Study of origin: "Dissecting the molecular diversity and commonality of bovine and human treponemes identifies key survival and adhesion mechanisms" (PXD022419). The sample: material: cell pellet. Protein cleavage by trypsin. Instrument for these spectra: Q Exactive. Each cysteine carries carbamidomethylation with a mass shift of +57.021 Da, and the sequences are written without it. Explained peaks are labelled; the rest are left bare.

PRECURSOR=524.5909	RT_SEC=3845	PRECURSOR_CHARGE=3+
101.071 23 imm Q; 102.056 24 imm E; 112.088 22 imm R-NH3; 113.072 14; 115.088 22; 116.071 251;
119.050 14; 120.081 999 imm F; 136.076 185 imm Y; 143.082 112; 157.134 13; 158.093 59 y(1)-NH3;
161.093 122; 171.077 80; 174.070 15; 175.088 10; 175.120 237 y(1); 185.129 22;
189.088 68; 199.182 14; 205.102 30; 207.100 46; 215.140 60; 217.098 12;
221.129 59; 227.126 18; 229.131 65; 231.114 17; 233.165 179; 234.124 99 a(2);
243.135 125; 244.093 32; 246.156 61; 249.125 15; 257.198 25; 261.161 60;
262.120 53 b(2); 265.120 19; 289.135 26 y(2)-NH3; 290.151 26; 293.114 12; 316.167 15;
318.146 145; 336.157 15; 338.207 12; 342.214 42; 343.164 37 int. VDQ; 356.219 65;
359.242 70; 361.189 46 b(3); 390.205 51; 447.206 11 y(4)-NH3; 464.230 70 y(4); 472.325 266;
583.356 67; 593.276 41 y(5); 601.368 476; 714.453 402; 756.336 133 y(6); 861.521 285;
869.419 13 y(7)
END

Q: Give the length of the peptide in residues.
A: Its length is 13 residues.

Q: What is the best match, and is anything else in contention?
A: NFVDQVIYEGTMR
Probability: 99%
Looks chimeric with: STFLEILAR (2+), giving b(2) 189.088, y(2) 246.156, b(3) 336.157, y(3) 359.242, y(4) 472.325, y(5) 601.368, y(6) 714.453, y(7) 861.521